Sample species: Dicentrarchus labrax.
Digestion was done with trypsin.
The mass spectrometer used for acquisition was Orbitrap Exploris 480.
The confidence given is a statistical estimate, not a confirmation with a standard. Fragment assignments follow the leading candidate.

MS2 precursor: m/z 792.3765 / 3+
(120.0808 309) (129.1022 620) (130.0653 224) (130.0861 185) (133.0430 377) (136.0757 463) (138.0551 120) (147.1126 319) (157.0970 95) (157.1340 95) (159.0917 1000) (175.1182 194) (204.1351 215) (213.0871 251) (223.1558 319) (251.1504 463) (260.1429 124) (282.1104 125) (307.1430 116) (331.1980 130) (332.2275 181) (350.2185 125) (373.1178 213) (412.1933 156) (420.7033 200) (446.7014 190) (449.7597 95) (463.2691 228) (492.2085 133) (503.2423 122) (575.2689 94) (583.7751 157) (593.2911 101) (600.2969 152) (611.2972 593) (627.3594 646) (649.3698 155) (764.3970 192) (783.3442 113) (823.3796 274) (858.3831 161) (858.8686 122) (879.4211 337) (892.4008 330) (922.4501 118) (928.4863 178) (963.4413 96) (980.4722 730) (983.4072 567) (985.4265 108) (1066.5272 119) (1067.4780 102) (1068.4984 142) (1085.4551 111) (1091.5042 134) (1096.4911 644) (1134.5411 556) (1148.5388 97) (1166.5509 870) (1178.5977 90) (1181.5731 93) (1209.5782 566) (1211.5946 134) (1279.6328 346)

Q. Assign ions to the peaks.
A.
* 147.1126 = y1 +K
* 204.1351 = y2 +G
* 332.2275 = y3 +K
* 463.2691 = y4 +M
* 649.3698 = y6 +SV
* 764.3970 = y7 +D
* 879.4211 = y8 +D
* 980.4722 = y9 +T
* 1166.5509 = y10 +W
* 583.7751 = y10++
* 1279.6328 = y11 +L
* 251.1504 = b2 +HL
* 350.2185 = b3 +V
* 611.2972 = b5 +TC(+57.02)
* 823.3796 = b7 +PD
* 412.1933 = b7++
* 983.4072 = b8 +C(+57.02)
* 492.2085 = b8++
* 1096.4911 = b9 +L
* 1209.5782 = b10 +L
* 129.1022 = y1-H2O
* 130.0861 = y1-NH3
* 963.4413 = y9-NH3
* 1148.5388 = y10-H2O
* 575.2689 = y10-NH3++
* 593.2911 = b5-H2O
* 223.1558 = a2
* 1068.4984 = a9
* 1181.5731 = a10
* 213.0871 = int(PD)
* 260.1429 = int(MK)
* 373.1178 = int(C(+57.02)PD)
* 133.0430 = immonium C(cam)
* 159.0917 = immonium W

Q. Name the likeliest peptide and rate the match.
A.
* HLVTC(+57.02)PDC(+57.02)LLWTDDSVMKGK (confident)

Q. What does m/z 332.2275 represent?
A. m/z 332.2275, ion y3, the last 3 residues (KGK), charge 1+.

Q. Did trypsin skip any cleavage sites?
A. Yes, 1; the enzyme did not cut after K18.

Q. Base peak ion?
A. Identity of m/z 159.0917: immonium W - the immonium ion of tryptophan.